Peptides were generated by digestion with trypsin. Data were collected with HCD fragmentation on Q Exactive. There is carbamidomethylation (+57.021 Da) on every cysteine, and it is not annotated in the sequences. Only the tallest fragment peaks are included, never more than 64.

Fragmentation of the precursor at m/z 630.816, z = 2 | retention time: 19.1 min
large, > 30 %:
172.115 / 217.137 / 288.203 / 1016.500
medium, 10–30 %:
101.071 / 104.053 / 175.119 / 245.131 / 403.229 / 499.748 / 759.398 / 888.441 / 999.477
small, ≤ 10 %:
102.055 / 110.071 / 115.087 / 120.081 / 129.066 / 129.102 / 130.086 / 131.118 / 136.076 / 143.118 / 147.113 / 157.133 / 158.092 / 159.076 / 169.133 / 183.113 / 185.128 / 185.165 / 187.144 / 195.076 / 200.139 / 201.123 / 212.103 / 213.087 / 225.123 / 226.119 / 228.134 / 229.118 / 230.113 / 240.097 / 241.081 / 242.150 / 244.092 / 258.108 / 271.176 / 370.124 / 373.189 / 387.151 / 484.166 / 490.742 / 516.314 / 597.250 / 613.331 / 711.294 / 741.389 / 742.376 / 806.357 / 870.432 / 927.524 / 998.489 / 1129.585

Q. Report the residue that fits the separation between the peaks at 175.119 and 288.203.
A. Subtraction gives 113.084, which matches the residue mass of leucine or isoleucine (L/I) (113.084).

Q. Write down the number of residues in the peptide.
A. Residue count: 10.

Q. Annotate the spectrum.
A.
| m/z | ion |
|---|---|
| 175.12 | y1 +R |
| 288.20 | y2 +I |
| 403.23 | y3 +D |
| 516.31 | y4 +L |
| 759.40 | y6 +EN |
| 888.44 | y7 +E |
| 1016.50 | y8 +Q |
| 1129.59 | y9 +I |
| 245.13 | b2 +MI |
| 373.19 | b3 +Q |
| 158.09 | y1-NH3 |
| 271.18 | y2-NH3 |
| 613.33 | y5-NH3 |
| 741.39 | y6-H2O |
| 742.38 | y6-NH3 |
| 870.43 | y7-H2O |
| 998.49 | y8-H2O |
| 999.48 | y8-NH3 |
| 499.75 | y8-H2O 2+ |
| 217.14 | a2 |
| 200.14 | int. NL-CO |
| 201.12 | int. LD-CO |
| 228.13 | int. NL |
| 229.12 | int. LD |
| 230.11 | int. QE-CO |
| 240.10 | int. QE-H2O |
| 242.15 | int. IQ |
| 244.09 | int. EN |
| 258.11 | int. QE |
| 387.15 | int. QEE |
| 101.07 | imm(Q) |
| 102.06 | imm(E) |
| 104.05 | imm(M) |

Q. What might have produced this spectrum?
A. MIQEENLDIR [high, 99%]

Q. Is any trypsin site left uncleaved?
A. Missed sites: 0.

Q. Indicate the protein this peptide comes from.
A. UPF0210 protein Cthe_0410 (Cthe_0410, A3DCG9, Acetivibrio thermocellus), residues 13 to 22.

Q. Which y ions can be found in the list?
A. y1, y2, y3, y4, y6, y7, y8 and y9.